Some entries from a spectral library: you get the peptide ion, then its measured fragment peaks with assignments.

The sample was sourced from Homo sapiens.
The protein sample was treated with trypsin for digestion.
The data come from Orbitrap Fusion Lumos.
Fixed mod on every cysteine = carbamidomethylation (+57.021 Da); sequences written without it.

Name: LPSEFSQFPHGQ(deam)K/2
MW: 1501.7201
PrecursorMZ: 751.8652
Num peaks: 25
103.319 127
120.080 204 immonium F
129.102 220 y1-H2O
147.113 302 y1
244.166 999
260.440 226
275.167 238
306.279 220
333.178 434 y3
367.233 322
395.229 896
433.206 321
567.287 650 y5
613.766 238
634.676 247
695.329 677 y12^2+
714.349 266 y6
870.367 324
929.451 888 y8
978.975 269
1076.524 487 y9
1077.495 376
1206.565 287
1292.587 908 y11
1460.474 251
How sure: probable, 95%

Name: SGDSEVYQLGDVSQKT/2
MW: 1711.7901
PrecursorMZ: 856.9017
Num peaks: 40
110.071 123
129.103 999
136.076 310 immonium Y
145.061 119 b2
159.092 347
175.118 146
216.097 121 internal SQ
216.135 188
217.082 178 internal SE
240.134 120
248.161 223 y2
260.088 260 b3
292.129 142 internal YQ
316.150 126 internal SEV
327.166 147
329.109 124 b4-H2O
331.210 282
347.120 175 b4
440.142 150
458.154 371 b5-H2O
463.253 335 y4
476.162 349 b5
530.210 119
557.218 178 b6-H2O
560.279 202
562.321 187 y5
575.233 198 b6
631.314 154
677.339 135 y6
734.367 485 y7
738.287 106 b7
847.451 407 y8
958.482 160 y9-NH3
975.508 236 y9
1030.537 122
1138.576 779 y10
1176.569 233
1193.602 133
1237.654 245 y11
1409.740 110
How sure: secure, 99%